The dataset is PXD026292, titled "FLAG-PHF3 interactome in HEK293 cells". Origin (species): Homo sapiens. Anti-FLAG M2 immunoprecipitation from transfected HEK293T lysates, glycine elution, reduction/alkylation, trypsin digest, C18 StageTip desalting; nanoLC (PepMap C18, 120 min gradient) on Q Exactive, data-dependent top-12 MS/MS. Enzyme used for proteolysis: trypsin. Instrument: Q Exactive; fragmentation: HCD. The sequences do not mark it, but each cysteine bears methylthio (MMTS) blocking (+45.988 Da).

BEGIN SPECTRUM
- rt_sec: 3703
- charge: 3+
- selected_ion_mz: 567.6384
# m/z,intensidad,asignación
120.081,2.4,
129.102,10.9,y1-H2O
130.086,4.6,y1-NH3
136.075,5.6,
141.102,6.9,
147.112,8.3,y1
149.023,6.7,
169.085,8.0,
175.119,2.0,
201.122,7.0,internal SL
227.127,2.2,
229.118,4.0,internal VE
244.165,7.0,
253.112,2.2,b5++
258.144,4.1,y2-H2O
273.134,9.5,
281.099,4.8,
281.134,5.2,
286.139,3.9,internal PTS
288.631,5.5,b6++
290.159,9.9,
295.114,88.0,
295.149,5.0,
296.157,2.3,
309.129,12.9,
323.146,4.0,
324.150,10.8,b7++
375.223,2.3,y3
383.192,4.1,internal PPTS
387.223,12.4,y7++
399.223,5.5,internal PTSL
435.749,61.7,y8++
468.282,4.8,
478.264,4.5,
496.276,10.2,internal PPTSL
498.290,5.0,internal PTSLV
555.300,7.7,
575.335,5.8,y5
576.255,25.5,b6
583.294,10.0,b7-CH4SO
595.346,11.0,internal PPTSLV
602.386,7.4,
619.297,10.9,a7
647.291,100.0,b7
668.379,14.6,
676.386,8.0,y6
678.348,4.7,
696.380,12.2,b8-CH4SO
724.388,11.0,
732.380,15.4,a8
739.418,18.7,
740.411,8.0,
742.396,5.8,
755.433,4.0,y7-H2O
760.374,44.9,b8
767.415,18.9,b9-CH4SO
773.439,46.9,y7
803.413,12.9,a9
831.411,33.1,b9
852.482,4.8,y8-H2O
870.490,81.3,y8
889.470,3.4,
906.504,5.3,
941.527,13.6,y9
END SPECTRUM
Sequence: RSM(+15.99)GGAAIAPPTSLVEK, 99%
Calculated monoisotopic mass: 1699.8927 Da
Precursor error: +0.4 ppm
Share of listed intensity explained: 69%
Backbone bonds with an ion: 10 of 16
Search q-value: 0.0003
Observed mass: 1699.893 Da
Order not shown by the fragments: R1-G5, S13-L14, V15-E16